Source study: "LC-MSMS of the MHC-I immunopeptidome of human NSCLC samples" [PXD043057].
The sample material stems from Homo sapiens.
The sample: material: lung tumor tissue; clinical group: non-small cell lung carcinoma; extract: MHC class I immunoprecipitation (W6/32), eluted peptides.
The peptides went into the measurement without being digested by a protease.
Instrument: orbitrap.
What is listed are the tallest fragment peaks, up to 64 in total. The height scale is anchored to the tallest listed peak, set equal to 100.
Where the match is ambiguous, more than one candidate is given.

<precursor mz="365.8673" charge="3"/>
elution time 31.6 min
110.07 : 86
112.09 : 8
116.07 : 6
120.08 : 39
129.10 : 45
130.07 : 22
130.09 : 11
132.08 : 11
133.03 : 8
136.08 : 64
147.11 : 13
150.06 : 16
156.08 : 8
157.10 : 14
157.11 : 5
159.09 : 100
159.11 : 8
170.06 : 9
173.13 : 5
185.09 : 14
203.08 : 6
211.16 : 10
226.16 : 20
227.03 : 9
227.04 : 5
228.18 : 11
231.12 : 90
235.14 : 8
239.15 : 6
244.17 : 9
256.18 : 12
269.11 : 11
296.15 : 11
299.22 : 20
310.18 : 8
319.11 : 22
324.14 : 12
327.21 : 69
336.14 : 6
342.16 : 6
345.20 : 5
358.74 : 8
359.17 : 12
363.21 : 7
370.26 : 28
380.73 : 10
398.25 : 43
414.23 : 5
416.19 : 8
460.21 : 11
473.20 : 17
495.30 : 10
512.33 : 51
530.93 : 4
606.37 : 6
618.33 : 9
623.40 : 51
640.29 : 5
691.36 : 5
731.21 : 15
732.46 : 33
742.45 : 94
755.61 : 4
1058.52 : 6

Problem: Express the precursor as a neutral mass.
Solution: Multiplying (m/z − 1.00728) by 3 gives a neutral mass of 1094.580 Da.

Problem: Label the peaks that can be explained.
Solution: 150.06 -> y1 | 336.14 -> y2 | 473.20 -> y3 | 256.18 -> b2 | 327.21 -> b3 | 398.25 -> b4 | 495.30 -> b5 | 623.40 -> b6 | 380.73 -> b7++ | 239.15 -> b2-NH3 | 120.08 -> b2-NH3++ | 606.37 -> b6-NH3 | 742.45 -> b7-H2O | 228.18 -> a2 | 299.22 -> a3 | 370.26 -> a4 | 226.16 -> internal-PK | 296.15 -> internal-HW-CO | 324.14 -> internal-HW | 363.21 -> internal-PKH | 110.07 -> imm. H | 112.09 -> imm. R-NH3 | 159.09 -> imm. W

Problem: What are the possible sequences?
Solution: RVAAPKHWM (0.99)